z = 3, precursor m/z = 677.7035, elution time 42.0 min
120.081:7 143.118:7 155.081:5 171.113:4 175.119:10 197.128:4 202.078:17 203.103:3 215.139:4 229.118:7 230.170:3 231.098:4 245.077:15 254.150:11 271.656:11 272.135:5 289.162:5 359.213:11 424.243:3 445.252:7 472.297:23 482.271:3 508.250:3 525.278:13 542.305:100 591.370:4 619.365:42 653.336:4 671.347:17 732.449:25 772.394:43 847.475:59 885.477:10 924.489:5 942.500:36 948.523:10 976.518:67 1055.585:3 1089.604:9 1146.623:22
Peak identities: imm F 120.08, int(LG-CO) 143.12, int(PG) 155.08, int(LG) 171.11, y1 175.12, int(LT-H2O) 197.13, int(TE-CO) 203.10, int(LT) 215.14, int(LD) 229.12, whole tag 230.17, int(TE) 231.10, int(DE) 245.08, int(PGV) 254.15, y5^2+ 271.66, y2-NH3 272.14, y2 289.16, b1 359.21, y4 445.25, b2 472.30, y5-NH3 525.28, y5 542.31, a3 591.37, b3 619.37, y6-H2O 653.34, y6 671.35, b4 732.45, y7 772.39, b5 847.48, y8 885.48, y9-H2O 924.49, y9 942.50, a6 948.52, b6 976.52, y10 1055.59, b7 1089.60, b8 1146.62
Possible identities:
#1 [TMT6plex]-EIFLDELGLTEPGVNR [near certain]
PTMs: a TMT 6/10/11-plex tag on the N-terminus | Molecular formula: C88[13C]4H148N21[15N]O29 | Calculated mass: 2030.0887 Da | Precursor mass error: -0.0 ppm | Share of listed intensity explained: 96% | Bonds covered: 14 of 15 | Source protein: Ribosome-binding ATPase YchF (ychF, A0A1Z3W148) | Neutral mass: 2030.089 Da

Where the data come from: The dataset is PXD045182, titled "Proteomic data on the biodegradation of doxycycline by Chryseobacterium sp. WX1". Origin (species): Chryseobacterium sp. P567. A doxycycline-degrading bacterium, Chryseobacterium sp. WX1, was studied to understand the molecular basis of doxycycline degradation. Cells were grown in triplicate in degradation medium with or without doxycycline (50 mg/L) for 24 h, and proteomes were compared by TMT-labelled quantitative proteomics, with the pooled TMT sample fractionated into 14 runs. Sample details: strain: WX1; material: cells; time: 24 h; medium: doxycycline degradation medium. Proteins were cut into peptides with trypsin. The spectra come from Orbitrap Exploris 480, and fragmentation was by HCD.